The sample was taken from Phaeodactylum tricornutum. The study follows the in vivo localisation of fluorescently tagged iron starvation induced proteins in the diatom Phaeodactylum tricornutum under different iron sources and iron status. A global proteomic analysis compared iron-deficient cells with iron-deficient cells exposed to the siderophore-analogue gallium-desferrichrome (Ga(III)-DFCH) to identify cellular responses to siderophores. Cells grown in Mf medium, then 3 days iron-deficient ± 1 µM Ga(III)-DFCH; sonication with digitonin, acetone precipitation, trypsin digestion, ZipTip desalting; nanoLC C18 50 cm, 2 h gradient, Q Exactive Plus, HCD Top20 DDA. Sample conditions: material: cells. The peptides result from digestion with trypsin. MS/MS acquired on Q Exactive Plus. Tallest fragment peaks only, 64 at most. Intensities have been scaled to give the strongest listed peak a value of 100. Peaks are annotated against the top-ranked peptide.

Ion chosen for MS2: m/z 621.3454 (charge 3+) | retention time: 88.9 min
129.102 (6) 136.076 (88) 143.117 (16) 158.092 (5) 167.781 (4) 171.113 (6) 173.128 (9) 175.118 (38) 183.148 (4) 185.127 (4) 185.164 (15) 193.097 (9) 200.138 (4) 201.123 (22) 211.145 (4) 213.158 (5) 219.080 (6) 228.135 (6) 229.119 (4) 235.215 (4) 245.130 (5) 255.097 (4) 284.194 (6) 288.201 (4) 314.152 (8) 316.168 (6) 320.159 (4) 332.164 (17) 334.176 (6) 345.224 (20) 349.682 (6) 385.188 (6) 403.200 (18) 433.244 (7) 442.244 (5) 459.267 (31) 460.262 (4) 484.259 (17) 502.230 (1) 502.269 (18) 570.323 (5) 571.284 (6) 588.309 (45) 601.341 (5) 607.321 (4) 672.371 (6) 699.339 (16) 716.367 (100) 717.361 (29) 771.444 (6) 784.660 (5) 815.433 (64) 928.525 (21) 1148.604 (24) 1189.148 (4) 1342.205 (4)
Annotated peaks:
136.076,Imm-Y
143.117,AV-CO internal
158.092,y_1-NH3
171.113,AV internal
173.128,a_2
175.118,y_1
185.127,LA internal
185.164,LV-CO internal
200.138,VQ-CO internal
201.123,b_2
213.158,LV internal
219.080,SM internal
228.135,VQ internal
245.130,ML internal
284.194,LAV internal
288.201,y_2
314.152,b_3-H2O
316.168,MLA internal
320.159,VGY internal
332.164,b_3
334.176,GYL internal
345.224,y_3
349.682,y_6-H2O++
403.200,SMLA internal
433.244,VGYL internal
442.244,y_4-NH3
459.267,y_4
571.284,y_5-NH3
588.309,y_5
699.339,y_6-NH3
716.367,y_6
771.444,b_8
815.433,y_7
928.525,y_8
1148.604,y_10
Leading candidate: ISMLAVVGYLVQENGIR 98%
Mods: none
Formula: C83H140N22O24S
Mass error: +0.7 ppm
Share of listed intensity explained: 81%
Backbone bonds with an ion: 12 of 16
Neutral mass: 1861.014 Da